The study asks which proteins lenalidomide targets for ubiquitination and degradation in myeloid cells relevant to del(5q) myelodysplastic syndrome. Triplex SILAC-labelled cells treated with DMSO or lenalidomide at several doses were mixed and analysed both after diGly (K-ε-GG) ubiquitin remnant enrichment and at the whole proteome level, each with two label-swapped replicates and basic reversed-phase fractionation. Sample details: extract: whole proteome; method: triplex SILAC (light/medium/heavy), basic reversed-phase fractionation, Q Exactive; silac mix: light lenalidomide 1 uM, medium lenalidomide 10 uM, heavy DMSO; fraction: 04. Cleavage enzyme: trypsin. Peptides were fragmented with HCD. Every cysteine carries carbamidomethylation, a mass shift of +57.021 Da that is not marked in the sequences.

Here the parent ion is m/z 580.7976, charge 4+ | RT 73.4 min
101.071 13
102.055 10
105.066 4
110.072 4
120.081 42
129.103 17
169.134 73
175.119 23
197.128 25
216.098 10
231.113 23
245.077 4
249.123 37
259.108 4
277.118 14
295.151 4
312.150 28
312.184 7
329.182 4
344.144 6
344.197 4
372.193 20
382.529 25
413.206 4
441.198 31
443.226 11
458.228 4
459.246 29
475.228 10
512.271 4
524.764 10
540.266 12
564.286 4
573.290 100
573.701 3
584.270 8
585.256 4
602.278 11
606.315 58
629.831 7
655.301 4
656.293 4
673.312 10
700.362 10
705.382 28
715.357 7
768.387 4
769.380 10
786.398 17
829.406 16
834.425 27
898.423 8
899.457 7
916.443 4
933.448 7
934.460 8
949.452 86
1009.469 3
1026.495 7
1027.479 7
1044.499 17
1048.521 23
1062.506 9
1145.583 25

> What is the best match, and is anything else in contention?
{"EFLAKEESQIPVDEVFFHR": "99%"}

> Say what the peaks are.
immonium Q = 101.07 | a(1) = 102.06 | immonium H = 110.07 | immonium F = 120.08 | int(PV-CO) = 169.13 | y(1) = 175.12 | int(PV) = 197.13 | int(SQ) = 216.10 | int(DE) = 245.08 | a(2) = 249.12 | b(2)-H2O = 259.11 | b(2) = 277.12 | y(2)-NH3 = 295.15 | int(AKE) = 329.18 | int(VDE) = 344.14 | b(3)-H2O = 372.19 | y(9)+++ = 382.53 | int(PVDE) = 441.20 | b(4)-H2O = 443.23 | int(AKEE) = 458.23 | y(3) = 459.25 | y(7)++ = 475.23 | y(8)++ = 524.76 | int(PVDEV) = 540.27 | y(9)-H2O++ = 564.29 | y(9)++ = 573.29 | y(4) = 606.32 | y(10)++ = 629.83 | b(6)-H2O = 700.36 | y(5) = 705.38 | b(7)-H2O = 829.41 | y(6) = 834.43 | b(8)-H2O = 916.44 | y(7) = 949.45 | b(9)-H2O = 1044.50 | y(8) = 1048.52 | b(9) = 1062.51 | y(9) = 1145.58